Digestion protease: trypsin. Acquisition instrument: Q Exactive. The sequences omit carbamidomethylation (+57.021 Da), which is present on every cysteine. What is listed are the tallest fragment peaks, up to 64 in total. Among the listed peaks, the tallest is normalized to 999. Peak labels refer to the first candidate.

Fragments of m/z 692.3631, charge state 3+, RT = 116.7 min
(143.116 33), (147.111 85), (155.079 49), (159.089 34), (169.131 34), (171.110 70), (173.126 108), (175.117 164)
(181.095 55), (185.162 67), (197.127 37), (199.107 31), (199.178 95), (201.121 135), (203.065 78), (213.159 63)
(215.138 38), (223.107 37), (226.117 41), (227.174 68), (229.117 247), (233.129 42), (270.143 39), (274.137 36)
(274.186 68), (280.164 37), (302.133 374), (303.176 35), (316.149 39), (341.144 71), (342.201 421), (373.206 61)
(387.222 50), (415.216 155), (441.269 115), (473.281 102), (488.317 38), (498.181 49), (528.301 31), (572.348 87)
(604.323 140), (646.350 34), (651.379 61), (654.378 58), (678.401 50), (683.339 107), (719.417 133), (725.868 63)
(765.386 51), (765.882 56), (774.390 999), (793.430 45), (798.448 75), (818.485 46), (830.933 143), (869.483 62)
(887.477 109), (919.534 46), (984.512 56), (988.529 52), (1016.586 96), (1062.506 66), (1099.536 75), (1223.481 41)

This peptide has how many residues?
A total of 19 residues.

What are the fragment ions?
PG internal 155.079; SL-CO internal 173.126; y1 175.117; VL-CO internal 185.162; LL-CO internal 199.178; SL internal 201.121; b2 203.065; VL internal 213.159; PGA internal 226.117; LL internal 227.174; LD internal 229.117; a3 274.137; b3 302.133; SLD internal 316.149; PGAD internal 341.144; a4 387.222; b4 415.216; DVLL internal 441.269; b5 528.301; y10 2+ 604.323; y5 678.401; y13 2+ 725.868; y14-H2O 2+ 765.386; y14-NH3 2+ 765.882; y14 2+ 774.390; y6 793.430; y15 2+ 830.933; y16 2+ 887.477

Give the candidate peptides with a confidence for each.
SDVLLPGADVSLDDRAYLR
Est. probability: 99%
Could also be: n/a